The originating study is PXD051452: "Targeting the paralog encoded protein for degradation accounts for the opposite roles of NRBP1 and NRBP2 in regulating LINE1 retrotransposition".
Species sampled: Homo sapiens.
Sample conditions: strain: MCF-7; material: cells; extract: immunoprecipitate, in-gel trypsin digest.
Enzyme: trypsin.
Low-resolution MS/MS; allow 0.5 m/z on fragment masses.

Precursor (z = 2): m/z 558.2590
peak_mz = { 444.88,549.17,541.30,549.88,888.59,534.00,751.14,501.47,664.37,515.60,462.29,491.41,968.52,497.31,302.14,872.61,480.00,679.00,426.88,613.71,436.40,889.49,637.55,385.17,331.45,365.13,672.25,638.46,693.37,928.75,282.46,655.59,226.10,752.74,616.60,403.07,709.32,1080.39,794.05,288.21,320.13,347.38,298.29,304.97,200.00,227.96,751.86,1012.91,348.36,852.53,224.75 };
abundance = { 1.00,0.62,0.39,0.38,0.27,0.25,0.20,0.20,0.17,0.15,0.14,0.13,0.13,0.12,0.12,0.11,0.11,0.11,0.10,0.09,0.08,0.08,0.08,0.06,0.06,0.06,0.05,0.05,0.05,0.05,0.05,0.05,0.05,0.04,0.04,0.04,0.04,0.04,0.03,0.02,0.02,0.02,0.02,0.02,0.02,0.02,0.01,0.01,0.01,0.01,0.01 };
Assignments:
462.29: y3 +W[Dioxidation]PK
664.37: y5 +SD
751.14: y6 +S
888.59: y7 +H
444.88: y7++
501.47: y8++ +I
365.13: b3 +NIH
872.61: b7
226.10: y2-H2O
347.38: b3-H2O
549.17: p-H2O++
889.49: y7 isotope
Peptide call: NIHSSDW[Dioxidation]PK - 0.90
PTMs: dioxidation on W7
Formula: C48H70N14O17
Calculated mass: 1114.5043 Da
Precursor mass error: -0.8 ppm
Intensity explained: 49%
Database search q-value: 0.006
Protein's organism: Homo sapiens
Observed mass: 1114.503 Da
Residues whose order the peaks leave open: S5-D6, P8-K9